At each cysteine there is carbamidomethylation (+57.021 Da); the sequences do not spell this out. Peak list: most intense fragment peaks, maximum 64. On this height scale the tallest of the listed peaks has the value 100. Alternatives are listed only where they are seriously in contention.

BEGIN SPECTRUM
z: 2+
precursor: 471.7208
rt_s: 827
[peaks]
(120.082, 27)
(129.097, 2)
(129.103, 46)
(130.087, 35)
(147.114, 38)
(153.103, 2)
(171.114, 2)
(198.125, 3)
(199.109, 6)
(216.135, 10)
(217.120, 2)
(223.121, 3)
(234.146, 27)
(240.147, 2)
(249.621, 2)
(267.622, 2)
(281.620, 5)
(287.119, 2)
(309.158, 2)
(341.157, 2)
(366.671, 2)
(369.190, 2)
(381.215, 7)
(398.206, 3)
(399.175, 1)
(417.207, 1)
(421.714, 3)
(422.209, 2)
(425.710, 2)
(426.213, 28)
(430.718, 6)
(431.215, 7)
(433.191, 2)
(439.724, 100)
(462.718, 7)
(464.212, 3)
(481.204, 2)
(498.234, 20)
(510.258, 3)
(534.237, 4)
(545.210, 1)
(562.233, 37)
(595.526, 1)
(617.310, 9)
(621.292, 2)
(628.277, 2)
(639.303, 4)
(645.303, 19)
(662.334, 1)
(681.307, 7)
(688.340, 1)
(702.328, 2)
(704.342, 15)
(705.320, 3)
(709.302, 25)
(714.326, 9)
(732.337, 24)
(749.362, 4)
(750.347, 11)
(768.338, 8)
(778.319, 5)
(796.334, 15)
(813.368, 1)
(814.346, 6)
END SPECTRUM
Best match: M(ox)REEFSK (almost certain)
Chemical formula: C39H63N11O14S | Theoretical neutral mass: 941.4277 Da | Precursor mass error: -0.7 ppm | Share of listed intensity explained: 77% | Bond coverage: 6 of 6 | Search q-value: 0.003 | Protein match: Cleavage and polyadenylation specificity factor subunit 5 (LOC113508922, A0A7E5X3X5) | Organism: Trichoplusia ni | Neutral mass: 941.427 Da
Ions assigned: 120.082 [imm(F)], 129.103 [y1-H2O], 130.087 [y1-NH3], 147.114 [y1], 216.135 [y2-H2O], 217.120 [y2-NH3], 234.146 [y2], 240.147 [b2-CH4SO], 281.620 [b4 2+], 287.119 [b2-NH3], 369.190 [b3-CH4SO], 381.215 [y3], 398.206 [y6 2+], 433.191 [b3], 439.724 [precursor-CH4SO 2+], 462.718 [precursor-H2O 2+], 498.234 [b4-CH4SO], 510.258 [y4], 534.237 [a4], 545.210 [b4-NH3], 562.233 [b4], 621.292 [y5-H2O], 639.303 [y5], 645.303 [b5-CH4SO], 681.307 [a5], 709.302 [b5], 732.337 [b6-CH4SO], 768.338 [a6], 778.319 [b6-H2O], 796.334 [b6]

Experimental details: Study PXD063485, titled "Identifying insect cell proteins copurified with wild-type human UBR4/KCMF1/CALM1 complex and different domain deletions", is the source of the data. Species: Trichoplusia ni. Sample details: strain: High Five cells; material: purified recombinant human UBR4/KCMF1/CALM1 complex with copurified insect proteins; extract: HisTrap affinity and size-exclusion purification. Protease used: trypsin. Setup: Orbitrap Exploris 480, HCD.